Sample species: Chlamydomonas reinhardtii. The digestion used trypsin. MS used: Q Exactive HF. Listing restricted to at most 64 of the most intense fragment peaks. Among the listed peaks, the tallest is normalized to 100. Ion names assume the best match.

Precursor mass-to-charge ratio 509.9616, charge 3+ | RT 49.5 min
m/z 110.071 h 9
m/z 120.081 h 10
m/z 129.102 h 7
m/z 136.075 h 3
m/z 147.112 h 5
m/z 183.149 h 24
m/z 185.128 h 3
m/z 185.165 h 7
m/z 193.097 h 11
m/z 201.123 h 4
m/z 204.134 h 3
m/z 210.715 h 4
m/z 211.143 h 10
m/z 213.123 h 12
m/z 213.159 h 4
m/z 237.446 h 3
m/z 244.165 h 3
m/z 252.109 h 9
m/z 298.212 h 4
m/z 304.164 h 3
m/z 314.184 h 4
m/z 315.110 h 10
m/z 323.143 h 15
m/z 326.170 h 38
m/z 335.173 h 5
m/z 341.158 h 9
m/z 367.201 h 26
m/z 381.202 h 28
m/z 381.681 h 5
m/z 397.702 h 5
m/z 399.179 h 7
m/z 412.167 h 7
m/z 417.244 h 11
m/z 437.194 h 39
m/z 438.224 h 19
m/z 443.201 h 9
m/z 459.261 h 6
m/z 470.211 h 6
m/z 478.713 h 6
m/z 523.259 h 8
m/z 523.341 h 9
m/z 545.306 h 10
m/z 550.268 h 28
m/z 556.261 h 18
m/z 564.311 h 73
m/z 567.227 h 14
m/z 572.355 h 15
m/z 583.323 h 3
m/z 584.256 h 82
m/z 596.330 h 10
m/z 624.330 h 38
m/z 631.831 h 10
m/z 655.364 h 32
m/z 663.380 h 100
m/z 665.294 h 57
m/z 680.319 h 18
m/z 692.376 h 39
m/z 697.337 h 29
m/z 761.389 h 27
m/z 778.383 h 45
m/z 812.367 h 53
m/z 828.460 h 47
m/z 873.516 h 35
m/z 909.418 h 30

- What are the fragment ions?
  y2 +ER 304.16, y3 +I 417.24, y4 +F 564.31, y5 +V 663.38, y7 +PL 873.52, b2 +VL 213.16, b6 655.36, b4-NH3++ 211.14, a2 185.17, PGC[Carbamidomethyl] internal 315.11, F immonium 120.08

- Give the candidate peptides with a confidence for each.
  VLKPGC[Carbamidomethyl]PLVFIER 99%

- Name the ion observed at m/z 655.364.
  At m/z 655.364: b6, corresponding to the first 6 residues (VLKPGC), charge 1+.

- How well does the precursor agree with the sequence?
  The calculated m/z equals 509.9620; accordingly, the error equals -0.9 ppm.

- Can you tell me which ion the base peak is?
  The annotation at m/z 663.380 is y5, which stands for the last 5 residues (VFIER), charge 1+.